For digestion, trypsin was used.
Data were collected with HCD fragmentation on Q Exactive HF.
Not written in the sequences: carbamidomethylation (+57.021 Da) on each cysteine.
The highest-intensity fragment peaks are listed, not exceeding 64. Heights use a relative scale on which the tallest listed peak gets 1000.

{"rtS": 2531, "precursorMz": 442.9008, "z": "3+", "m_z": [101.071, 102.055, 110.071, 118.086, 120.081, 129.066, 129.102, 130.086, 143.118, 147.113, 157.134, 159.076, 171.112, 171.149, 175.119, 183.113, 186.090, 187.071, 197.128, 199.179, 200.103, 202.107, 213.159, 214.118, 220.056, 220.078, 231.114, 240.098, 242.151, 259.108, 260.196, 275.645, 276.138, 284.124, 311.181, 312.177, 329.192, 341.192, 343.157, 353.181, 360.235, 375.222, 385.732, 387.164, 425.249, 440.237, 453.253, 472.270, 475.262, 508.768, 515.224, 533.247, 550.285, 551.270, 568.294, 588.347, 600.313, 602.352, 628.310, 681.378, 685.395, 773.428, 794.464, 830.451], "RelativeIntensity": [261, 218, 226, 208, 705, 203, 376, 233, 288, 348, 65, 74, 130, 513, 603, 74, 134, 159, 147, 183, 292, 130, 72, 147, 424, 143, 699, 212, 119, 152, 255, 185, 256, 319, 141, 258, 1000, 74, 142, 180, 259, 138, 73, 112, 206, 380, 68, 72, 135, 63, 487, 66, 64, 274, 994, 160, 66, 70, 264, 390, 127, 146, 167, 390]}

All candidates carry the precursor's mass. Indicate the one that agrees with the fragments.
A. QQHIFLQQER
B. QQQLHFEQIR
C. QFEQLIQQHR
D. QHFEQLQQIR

Answer: C

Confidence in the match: 99%
Marked peaks: 568.294 [y4], 120.081 [immonium F], 175.119 [y1], 515.224 [b4-H2O], 681.378 [y5], 440.237 [y3], 551.270 [y4-NH3], 628.310 [b5-H2O], 101.071 [a1], 312.177 [y2], 276.138 [b2], 110.071 [immonium H], 102.055 [immonium E], 794.464 [y6], 259.108 [b2-NH3], 387.164 [b3-H2O], 341.192 [y5++], 453.253 [y7-NH3++], 550.285 [y4-H2O]